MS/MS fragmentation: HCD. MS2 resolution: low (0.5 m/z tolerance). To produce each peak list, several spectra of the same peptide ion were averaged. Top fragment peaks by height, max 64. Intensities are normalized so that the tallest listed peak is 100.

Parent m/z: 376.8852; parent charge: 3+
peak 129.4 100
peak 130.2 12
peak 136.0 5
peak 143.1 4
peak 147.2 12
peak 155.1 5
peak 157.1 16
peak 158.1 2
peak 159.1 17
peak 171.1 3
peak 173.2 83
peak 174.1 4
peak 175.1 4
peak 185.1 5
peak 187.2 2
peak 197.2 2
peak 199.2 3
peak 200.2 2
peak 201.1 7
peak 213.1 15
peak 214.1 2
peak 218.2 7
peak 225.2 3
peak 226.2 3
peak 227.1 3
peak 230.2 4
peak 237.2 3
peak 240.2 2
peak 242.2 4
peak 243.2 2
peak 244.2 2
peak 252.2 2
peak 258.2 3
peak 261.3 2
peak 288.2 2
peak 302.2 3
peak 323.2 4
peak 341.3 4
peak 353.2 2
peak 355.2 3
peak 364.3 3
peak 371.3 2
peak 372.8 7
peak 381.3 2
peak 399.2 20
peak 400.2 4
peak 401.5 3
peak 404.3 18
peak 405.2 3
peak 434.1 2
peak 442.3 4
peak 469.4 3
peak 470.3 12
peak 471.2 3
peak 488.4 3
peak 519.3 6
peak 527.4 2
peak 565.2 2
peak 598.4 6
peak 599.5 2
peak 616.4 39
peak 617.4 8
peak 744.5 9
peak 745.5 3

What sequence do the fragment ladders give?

Precursor: m/z 376.8852; charge: 3+; neutral mass: 1127.634 Da.

Series: y; read from: C-terminus; start: water plus a proton (19.018):
y1 147.2: +128.2 = K/Q
y2 218.2: +71.0 = A
y3 404.3: +186.1 = W
y4 519.3: +115.0 = D
y5 616.4: +97.1 = P
y6 744.5: +128.1 = K/Q
Last y ion to whole peptide (MH+): 384.1 = a gap of unknown composition

That gives [384.1 Da](K/Q)PDWA(K/Q); these steps do not settle the rest.

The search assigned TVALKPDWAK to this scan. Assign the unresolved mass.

The gap of 384.1 is TVAL, calculated 384.237.
Whole peptide: calculated 1127.634 Da, measured 1127.634.

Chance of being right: 0.99
Fragment annotation: y1 at 147.2, W immonium at 159.1, a2 at 173.2, y2 at 218.2, a3 at 244.2, y6^2 at 372.8, y3 at 404.3, y3 iso1 at 405.2, y4 at 519.3, y5 at 616.4, y5 iso1 at 617.4, y6 at 744.5, y6 iso1 at 745.5